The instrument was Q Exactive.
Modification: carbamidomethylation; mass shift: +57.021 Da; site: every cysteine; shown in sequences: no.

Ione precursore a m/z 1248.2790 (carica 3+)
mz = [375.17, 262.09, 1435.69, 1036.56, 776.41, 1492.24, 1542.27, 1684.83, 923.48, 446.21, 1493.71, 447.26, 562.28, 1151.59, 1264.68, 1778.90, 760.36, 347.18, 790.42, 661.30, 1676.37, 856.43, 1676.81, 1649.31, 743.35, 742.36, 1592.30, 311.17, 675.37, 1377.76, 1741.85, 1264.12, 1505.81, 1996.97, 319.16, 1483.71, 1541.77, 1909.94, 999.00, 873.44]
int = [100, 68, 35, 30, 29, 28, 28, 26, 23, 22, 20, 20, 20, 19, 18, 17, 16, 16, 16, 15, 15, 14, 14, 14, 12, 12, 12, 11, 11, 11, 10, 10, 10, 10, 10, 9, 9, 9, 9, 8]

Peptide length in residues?
The peptide is 34 residues long.

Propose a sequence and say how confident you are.
M(ox)NIANTVISQENSSLQSMGTDQLLDLFTLDKDGK
ID confidence: 99%
Other contenders: n/a

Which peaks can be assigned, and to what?
262.09 is b2 | 311.17 is b3-CH4SO | 319.16 is y3 | 347.18 is a3 | 375.17 is b3 | 446.21 is b4 | 447.26 is y4 | 562.28 is y5 | 661.30 is b6 | 675.37 is y6 | 742.36 is b7-H2O | 743.35 is b7-NH3 | 760.36 is b7 | 776.41 is y7 | 856.43 is b8-NH3 | 873.44 is b8 | 923.48 is y8 | 999.00 is y18++ | 1036.56 is y9 | 1151.59 is y10 | 1264.68 is y11 | 1377.76 is y12 | 1435.69 is y26++ | 1483.71 is y27-NH3++ | 1492.24 is y27++ | 1505.81 is y13 | 1541.77 is y28++ | 1542.27 is y28++ isotope | 1592.30 is y29++ | 1649.31 is y30++ | 1684.83 is y31++ | 1778.90 is y16 | 1909.94 is y17 | 1996.97 is y18

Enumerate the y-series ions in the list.
y3, y4, y5, y6, y7, y8, y9, y10, y11, y12, y13, y16, y17, y18, y26, y27, y28, y29, y30 and y31.

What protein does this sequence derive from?
TATA-binding protein-associated factor 172 (BTAF1, O14981), residues 1772 to 1805.